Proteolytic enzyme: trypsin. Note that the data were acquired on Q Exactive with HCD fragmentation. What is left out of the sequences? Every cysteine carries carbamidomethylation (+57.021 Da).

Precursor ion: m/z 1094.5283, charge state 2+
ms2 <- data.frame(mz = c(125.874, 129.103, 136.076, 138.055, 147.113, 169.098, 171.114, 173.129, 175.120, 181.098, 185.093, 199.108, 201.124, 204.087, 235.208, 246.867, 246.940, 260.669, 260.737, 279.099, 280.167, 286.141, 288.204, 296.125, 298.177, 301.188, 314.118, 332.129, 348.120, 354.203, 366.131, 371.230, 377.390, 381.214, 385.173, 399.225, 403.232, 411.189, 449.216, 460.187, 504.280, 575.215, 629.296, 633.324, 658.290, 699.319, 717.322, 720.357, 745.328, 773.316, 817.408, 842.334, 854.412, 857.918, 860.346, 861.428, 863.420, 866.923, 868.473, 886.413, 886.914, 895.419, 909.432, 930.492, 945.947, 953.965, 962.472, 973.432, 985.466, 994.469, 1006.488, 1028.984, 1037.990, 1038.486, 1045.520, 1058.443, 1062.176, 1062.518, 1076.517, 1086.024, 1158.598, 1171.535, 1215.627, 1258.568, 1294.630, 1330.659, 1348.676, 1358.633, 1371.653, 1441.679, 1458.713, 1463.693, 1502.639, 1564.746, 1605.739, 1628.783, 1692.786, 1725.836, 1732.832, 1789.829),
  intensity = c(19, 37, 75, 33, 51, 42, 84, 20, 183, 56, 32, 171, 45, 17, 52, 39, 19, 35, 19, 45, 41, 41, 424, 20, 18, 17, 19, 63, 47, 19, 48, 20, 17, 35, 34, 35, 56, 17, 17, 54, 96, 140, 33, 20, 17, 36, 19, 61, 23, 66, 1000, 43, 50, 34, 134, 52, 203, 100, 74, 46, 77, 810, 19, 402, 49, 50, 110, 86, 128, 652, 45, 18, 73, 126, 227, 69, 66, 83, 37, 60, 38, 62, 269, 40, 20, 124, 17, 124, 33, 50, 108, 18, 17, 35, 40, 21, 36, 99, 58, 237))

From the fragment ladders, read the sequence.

The neutral mass of the precursor (m/z 1094.5283, 2+) is 2187.042 Da.

The y series goes from the C-terminus, and its starting value is water plus a proton (19.018):
y1 175.120: +156.102 = R
y2 288.204: +113.084 = L/I
y3 403.232: +115.028 = D
y4 504.280: +101.048 = T
y5 633.324: +129.044 = E
y6 720.357: +87.033 = S
y7 817.408: +97.051 = P
y8 930.492: +113.084 = L/I
y9 1045.520: +115.028 = D
y10 1158.598: +113.078 = L/I
y11 1215.627: +57.029 = G
y12 1330.659: +115.032 = D
y13 1458.713: +128.054 = Q
y14 1605.739: +147.026 = M(+15.99)
y15 1692.786: +87.047 = S
y16 1789.829: +97.043 = P
Subtracting the last y ion from MH+: 398.22 = a gap (residues unknown)

We read the b series from the N-terminus, starting from a proton (1.007):
b2 201.124: +200.117 = perhaps L/I + S, or T + V (order unknown)
b3 298.177: +97.053 = P
b4 399.225: +101.048 = T
b 973.432: +574.207 = a gap (residues unknown)
b 1258.568: +285.136 = perhaps E + R, or V + W (order unknown)
b 1371.653: +113.085 = L/I

Together the steps give <gap 200.117>PTPSM[Oxidation]QDGLDLPSETDLR, with each open stretch written as its mass. L stands for leucine or isoleucine, which have the same mass.

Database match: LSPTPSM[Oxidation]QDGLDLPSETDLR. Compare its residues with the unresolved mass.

- LS: calculated 200.116, observed 200.117
Total: 2187.037 Da calculated, 2187.042 Da from the precursor.

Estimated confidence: 99%
Marked peaks:
m/z 171.11: int. GL
m/z 173.13: a2
m/z 175.12: y1
m/z 181.10: int. PT-H2O
m/z 185.09: int. SP
m/z 199.11: int. PT
m/z 201.12: b2
m/z 280.17: b3-H2O
m/z 286.14: int. SPT
m/z 288.20: y2
m/z 298.18: b3
m/z 314.12: int. PSM[Oxidation]-H2O
m/z 332.13: int. PSM[Oxidation]
m/z 371.23: a4
m/z 381.21: b4-H2O
m/z 399.23: b4
m/z 403.23: y3
m/z 460.19: int. PSM[Oxidation]Q
m/z 504.28: y4
m/z 575.22: int. PSM[Oxidation]QD
m/z 633.32: y5
m/z 658.29: int. PTPSM[Oxidation]Q
m/z 720.36: y6
m/z 817.41: y7
m/z 863.42: y16-CH4SO++
m/z 886.41: y16-H2O++
m/z 886.91: y16-NH3++
m/z 895.42: y16++
m/z 909.43: b9-CH4SO
m/z 930.49: y8
m/z 945.95: y17++
m/z 962.47: y18-CH4SO++
m/z 973.43: b9
m/z 985.47: y18-H2O++
m/z 994.47: y18++
m/z 1028.98: y19-H2O++
m/z 1037.99: y19++
m/z 1038.49: y19++ iso1
m/z 1045.52: y9
m/z 1086.02: precursor-NH3++
m/z 1158.60: y10
m/z 1215.63: y11
m/z 1258.57: b12
m/z 1330.66: y12
m/z 1371.65: b13
m/z 1441.68: y13-NH3
m/z 1458.71: y13
m/z 1605.74: y14
m/z 1628.78: y15-CH4SO
m/z 1692.79: y15
m/z 1725.84: y16-CH4SO
m/z 1789.83: y16